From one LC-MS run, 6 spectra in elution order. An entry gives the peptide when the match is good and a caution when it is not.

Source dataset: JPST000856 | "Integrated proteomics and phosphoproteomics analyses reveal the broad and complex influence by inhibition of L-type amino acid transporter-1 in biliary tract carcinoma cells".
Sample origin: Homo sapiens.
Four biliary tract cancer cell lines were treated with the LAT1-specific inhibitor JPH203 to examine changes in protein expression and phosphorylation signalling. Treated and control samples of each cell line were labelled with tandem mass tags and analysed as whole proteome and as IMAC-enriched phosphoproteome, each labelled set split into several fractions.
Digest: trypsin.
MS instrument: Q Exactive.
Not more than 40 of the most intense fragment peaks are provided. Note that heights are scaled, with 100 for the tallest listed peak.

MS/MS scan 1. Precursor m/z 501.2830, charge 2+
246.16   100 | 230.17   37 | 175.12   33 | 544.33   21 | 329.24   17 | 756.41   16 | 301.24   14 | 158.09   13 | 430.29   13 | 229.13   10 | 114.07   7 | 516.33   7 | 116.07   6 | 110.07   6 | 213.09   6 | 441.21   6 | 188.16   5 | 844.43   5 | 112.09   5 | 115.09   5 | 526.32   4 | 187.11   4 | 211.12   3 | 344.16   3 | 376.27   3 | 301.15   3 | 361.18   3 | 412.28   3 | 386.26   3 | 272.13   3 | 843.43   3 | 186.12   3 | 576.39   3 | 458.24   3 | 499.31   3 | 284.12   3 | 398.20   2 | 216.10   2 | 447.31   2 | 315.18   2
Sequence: (tmt)-VTNPN(deam)AR
Confidence: 0.99
Also possible: -
Fragment assignments:
112.09: Imm-R-NH3
158.09: y1-NH3
175.12: y1
213.09: PN(deam) internal
216.10: TN internal
229.13: y2-NH3
230.17: intact tag
246.16: y2
284.12: PN(deam)A internal
301.24: a1
329.24: b1
344.16: y3-NH3
361.18: y3
412.28: b2-H2O
430.29: b2
441.21: y4-NH3
458.24: y4
516.33: a3
526.32: b3-H2O
544.33: b3
756.41: b5

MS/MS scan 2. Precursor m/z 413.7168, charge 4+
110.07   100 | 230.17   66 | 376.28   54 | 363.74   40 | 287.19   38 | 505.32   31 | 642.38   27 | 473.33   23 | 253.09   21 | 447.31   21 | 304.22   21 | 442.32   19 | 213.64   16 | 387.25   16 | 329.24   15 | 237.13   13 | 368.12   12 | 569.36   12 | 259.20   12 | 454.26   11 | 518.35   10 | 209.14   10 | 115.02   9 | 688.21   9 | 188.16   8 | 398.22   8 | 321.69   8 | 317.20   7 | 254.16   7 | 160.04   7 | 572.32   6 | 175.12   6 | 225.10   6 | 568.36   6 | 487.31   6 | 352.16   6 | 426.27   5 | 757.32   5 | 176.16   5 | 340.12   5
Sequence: (tmt)-GQEN(deam)DHVHEK(tmt)
Confidence: 0.35
Also possible: (tmt)-GQ(deam)ENDHVHEK(tmt), 0.20
Fragment assignments (top candidate):
110.07: Imm-H
209.14: HV-CO internal
225.10: DH-CO internal
230.17: intact tag
237.13: HV internal
253.09: DH internal
259.20: a1
287.19: b1
321.69: y3++
352.16: DHV internal
368.12: N(deam)DH internal
376.28: y1
387.25: a2
398.22: b2-NH3
487.31: y2-H2O
505.32: y2
642.38: y3
757.32: b5-NH3

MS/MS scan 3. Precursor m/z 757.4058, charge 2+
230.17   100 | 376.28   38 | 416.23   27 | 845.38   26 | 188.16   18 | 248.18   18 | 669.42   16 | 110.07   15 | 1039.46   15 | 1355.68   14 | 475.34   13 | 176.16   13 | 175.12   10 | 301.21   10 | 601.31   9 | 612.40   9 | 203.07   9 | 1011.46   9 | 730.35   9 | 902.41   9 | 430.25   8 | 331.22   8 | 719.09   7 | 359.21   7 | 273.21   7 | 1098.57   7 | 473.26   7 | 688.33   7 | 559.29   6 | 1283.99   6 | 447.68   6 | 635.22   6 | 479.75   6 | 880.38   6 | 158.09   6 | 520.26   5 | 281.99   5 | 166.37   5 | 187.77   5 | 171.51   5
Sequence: (tmt)-AN(deam)GQEN(deam)GHVK(tmt)
Confidence: 0.99
Also possible: -
Fragment assignments:
110.07: Imm-H
230.17: intact tag
273.21: a1
301.21: b1
376.28: y1
416.23: b2
473.26: b3
475.34: y2
601.31: b4
612.40: y3
669.42: y4
730.35: b5
845.38: b6
902.41: b7
1011.46: a8
1039.46: b8
1098.57: y8

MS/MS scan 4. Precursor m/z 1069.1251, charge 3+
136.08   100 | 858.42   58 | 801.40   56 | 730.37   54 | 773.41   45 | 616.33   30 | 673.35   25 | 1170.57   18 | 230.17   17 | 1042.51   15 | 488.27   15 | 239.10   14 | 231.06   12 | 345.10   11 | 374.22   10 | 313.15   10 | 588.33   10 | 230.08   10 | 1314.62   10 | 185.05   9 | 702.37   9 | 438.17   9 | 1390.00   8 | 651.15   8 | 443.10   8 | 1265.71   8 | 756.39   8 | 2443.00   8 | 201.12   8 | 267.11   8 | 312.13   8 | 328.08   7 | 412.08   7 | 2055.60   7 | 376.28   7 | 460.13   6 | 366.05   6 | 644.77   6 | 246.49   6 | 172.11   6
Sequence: (tmt)-SGNQGGAGPSQGSGGGTGGSVYTEDNDDDLYG
Confidence: 0.90
Also possible: -
Fragment assignments:
136.08: Imm-Y
230.08: DN internal
230.17: intact tag
231.06: DD internal
239.10: y2
313.15: PSQ internal
345.10: DND internal
374.22: b2
460.13: DNDD internal
488.27: b3
588.33: a4
616.33: b4
673.35: b5
702.37: a6
730.37: b6
773.41: a7
801.40: b7
858.42: b8
1042.51: b10
1170.57: b11
1314.62: b13

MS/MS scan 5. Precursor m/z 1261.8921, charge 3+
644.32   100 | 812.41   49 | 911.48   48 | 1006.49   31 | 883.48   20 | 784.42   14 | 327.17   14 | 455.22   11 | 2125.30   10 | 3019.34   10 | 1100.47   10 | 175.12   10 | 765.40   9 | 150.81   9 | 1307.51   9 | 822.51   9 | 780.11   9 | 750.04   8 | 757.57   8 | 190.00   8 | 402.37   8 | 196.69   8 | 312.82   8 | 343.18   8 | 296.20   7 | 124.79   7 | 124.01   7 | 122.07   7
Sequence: (tmt)-GGQGDPAVPTQQPADPST(ph)PEQQNS(ph)PSGSEQFVR isolated at M+1
Confidence: 0.25
Also possible: (tmt)-GGQGDPAVPT(ph)QQPADPSTPEQQNS(ph)PSGSEQFVR isolated at M+1, 0.10; (tmt)-GGQGDPAVPTQQPADPS(ph)TPEQQNS(ph)PSGSEQFVR isolated at M+1, 0.10
Fragment assignments (top candidate):
175.12: y1
327.17: PTQ internal
455.22: y8++
644.32: b5
784.42: a7
812.41: b7
883.48: a8
911.48: b8
1006.49: y9

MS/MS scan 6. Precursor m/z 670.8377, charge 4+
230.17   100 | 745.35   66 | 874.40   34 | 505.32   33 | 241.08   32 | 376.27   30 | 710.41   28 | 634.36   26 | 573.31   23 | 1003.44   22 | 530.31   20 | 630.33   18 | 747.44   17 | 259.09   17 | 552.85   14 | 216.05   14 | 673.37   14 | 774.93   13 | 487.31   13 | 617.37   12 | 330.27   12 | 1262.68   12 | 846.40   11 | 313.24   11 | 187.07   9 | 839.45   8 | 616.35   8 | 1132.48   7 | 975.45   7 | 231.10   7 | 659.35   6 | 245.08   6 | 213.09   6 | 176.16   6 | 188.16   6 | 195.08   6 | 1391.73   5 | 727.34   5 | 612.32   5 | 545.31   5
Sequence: (tmt)-DK(succ)GDEEEEGEEK(tmt)LEEK(tmt)
Confidence: 0.90
Also possible: -
Fragment assignments:
187.07: EG internal
230.17: intact tag
231.10: EE-CO internal
241.08: EE-H2O internal
245.08: DE internal
259.09: EE internal
376.27: y1
487.31: y2-H2O
505.32: y2
545.31: a2
552.85: y5++
573.31: b2
612.32: b3-H2O
616.35: y3-H2O
617.37: y6++
630.33: b3
634.36: y3
673.37: GEEK(tmt) internal
710.41: y8++
727.34: b4-H2O
745.35: b4
747.44: y4
774.93: y9++
839.45: y10++
846.40: a5
874.40: b5
975.45: a6
1003.44: b6
1132.48: b7